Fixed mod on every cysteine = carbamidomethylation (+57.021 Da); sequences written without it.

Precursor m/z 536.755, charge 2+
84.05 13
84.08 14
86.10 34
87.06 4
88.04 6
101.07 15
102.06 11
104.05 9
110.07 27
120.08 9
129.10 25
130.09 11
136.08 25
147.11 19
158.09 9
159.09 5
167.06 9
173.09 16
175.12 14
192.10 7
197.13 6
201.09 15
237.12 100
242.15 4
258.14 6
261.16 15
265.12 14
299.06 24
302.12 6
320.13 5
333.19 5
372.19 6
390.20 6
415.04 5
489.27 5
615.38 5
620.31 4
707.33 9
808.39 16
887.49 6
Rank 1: TYTSMVENK
How sure: secure
Calculated mass: 1071.4907 Da; Matched intensity: 58%; Backbone bonds with an ion: 7 of 8; Measured neutral mass: 1071.495 Da
Fragment annotation:
Imm-E-H2O	84.05
Imm-K-NH3	84.08
Imm-N	87.06
Imm-E	102.06
Imm-M	104.05
y1-H2O	129.10
y1-NH3	130.09
Imm-Y	136.08
y1	147.11
a2	237.12
y2	261.16
b2	265.12
internal-TSM-H2O	302.12
internal-TSM	320.13
y3-H2O	372.19
y3	390.20
y4	489.27
y5	620.31
y6	707.33
y7	808.39

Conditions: Digestion of the proteins employed trypsin. Fragmentation method: HCD.